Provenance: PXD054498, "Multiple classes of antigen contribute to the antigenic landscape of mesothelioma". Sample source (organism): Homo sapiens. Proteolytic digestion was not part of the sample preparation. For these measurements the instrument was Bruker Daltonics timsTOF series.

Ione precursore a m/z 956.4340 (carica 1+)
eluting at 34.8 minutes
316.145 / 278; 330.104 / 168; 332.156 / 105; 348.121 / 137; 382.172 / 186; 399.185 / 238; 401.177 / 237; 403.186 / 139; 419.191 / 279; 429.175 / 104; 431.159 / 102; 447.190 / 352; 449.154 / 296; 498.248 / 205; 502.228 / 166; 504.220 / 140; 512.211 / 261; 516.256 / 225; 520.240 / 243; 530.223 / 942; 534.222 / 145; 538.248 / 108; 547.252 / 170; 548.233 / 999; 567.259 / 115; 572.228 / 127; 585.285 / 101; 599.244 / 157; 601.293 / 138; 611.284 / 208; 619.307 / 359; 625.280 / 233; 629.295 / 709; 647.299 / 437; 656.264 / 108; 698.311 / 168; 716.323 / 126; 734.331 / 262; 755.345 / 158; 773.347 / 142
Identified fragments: 316.145 -> internal SEV, 330.104 -> internal MSE-H2O, 348.121 -> internal MSE, 401.177 -> b4-H2O, 419.191 -> b4, 447.190 -> internal VMSE, 520.240 -> y5-H2O, 530.223 -> b5-H2O, 538.248 -> y5, 548.233 -> b5, 619.307 -> a6, 625.280 -> y6, 629.295 -> b6-H2O, 647.299 -> b6, 716.323 -> b7-H2O, 734.331 -> b7, 773.347 -> b8-H2O
Assignment: TVMSEVSGF - 99%
Mods: none
Elemental formula: C41H65N9O15S
Calculated mass: 955.4321 Da
Precursor error: -5.6 ppm
Backbone bonds with an ion: 5 of 8
Source protein: Bystin (BYSL, Q13895)
Taxon: Homo sapiens